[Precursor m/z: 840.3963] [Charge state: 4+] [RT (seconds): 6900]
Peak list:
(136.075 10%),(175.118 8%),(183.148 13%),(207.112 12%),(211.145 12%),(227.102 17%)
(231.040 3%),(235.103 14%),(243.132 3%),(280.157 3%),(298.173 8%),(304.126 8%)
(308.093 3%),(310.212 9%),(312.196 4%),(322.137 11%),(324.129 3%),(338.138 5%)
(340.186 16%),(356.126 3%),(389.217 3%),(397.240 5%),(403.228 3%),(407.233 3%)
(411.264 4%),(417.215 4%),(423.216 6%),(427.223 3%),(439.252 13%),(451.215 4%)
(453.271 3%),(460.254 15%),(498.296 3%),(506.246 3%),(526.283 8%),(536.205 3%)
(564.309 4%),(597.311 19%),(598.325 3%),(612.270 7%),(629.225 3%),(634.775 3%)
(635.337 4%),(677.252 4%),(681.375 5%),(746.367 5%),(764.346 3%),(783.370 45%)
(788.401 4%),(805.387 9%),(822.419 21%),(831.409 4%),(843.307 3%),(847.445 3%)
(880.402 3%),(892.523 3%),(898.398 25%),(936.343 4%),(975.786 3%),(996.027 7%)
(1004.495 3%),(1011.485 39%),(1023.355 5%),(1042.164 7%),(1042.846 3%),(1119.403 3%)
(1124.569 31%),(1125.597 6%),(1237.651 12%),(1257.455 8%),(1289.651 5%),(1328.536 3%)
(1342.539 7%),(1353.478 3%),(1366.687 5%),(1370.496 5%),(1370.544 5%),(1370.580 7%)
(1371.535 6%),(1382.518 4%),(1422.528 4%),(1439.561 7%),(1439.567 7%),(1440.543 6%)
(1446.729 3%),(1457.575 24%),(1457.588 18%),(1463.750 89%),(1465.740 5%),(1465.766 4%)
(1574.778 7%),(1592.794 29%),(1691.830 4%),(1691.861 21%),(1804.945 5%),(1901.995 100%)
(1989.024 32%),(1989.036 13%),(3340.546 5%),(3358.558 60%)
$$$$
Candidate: YASIC(+305.07)QDNGLSPIVEPEILLDGEHGIDR
Match confidence: 90%
PTMs: glutathionylation on C5 | Molecular formula: C142H224N38O52S2 | Mass error: +2.0 ppm | Explained intensity: 73% | Bond coverage: 20 of 27 | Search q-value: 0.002 | Neutral mass: 3357.556 Da
Annotation: 1902.00 [y17] | 1463.75 [y13] | 3358.56 [p] | 783.37 [y7] | 1011.49 [y9] | 1989.02 [y18] | 1124.57 [y10] | 1592.79 [y14] | 898.40 [y8] | 1457.58 [b11] | 1691.86 [y15] | 597.31 [y5] | 227.10 [int(EP)] | 340.19 [int(PEI)] | 460.25 [y4] | 235.10 [b2] | 439.25 [int(PIVE)] | 183.15 [int(PI-CO)] | 211.15 [int(PI)] | 207.11 [a2] | 1237.65 [y11] | 322.14 [b3] | 136.08 [immonium Y] | 310.21 [int(PIV)] | 1257.46 [b9] | 175.12 [y1] | 304.13 [b3-H2O] | 1342.54 [a10] | 1439.56 [b11-H2O] | 1574.78 [y14-H2O] | 1042.16 [y26³⁺] | 1440.54 [b11-NH3] | 1804.95 [y16] | 1366.69 [y12] | 1370.54 [b10] | 417.22 [b4-H2O] | 453.27 [int(PEIL)] | 843.31 [b5] | 880.40 [y8-H2O] | 1446.73 [y13-NH3] | 243.13 [int(EI)] | 324.13 [int(GEH)] | 403.23 [y3] | 506.25 [y9²⁺]

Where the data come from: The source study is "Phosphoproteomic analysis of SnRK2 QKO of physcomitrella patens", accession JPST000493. Conditions of this sample: organism: Physcomitrella patens. Proteolysis: trypsin. Instrument: TripleTOF 5600.